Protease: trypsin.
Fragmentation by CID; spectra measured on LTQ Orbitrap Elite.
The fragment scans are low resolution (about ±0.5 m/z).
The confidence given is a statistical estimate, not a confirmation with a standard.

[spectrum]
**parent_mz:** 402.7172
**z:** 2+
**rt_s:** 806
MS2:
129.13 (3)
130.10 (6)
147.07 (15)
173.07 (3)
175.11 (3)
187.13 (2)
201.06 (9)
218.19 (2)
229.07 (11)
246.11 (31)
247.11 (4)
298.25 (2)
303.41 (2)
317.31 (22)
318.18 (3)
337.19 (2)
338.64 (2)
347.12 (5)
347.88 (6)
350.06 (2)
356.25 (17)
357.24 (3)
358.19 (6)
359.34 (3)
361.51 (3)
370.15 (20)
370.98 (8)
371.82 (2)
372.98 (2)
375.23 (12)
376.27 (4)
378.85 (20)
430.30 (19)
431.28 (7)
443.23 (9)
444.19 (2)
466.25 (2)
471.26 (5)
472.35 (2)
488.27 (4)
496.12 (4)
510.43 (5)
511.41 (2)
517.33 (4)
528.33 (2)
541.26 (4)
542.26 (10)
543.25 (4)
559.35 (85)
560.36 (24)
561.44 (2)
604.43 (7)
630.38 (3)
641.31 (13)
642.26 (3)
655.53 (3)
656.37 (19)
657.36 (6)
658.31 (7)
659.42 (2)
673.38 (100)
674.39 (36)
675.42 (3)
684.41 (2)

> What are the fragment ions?
129.13 y1-H2O; 130.10 y1-NH3; 147.07 y1; 218.19 a2; 229.07 b2-NH3; 246.11 b2 or y2; 317.31 y3; 347.12 a3; 358.19 b3-NH3; 375.23 b3; 376.27 b3 13C; 430.30 y4; 431.28 y4 13C; 471.26 b4-NH3; 472.35 b4-NH3 13C; 488.27 b4; 542.26 b5-NH3; 543.25 b5-NH3 13C; 559.35 y5; 560.36 y5 13C; 641.31 b6-NH3; 642.26 b6-NH3 13C; 656.37 y6-NH3; 657.36 y6-NH3 13C; 658.31 b6; 659.42 b6 13C; 673.38 y6; 674.39 y6 13C

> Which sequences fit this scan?
MNELAVK
Estimated probability: 99%

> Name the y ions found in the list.
y1, y3, y4, y5 and y6.

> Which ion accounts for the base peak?
That peak, m/z 673.38, is y6: the last 6 residues (NELAVK), charge 1+.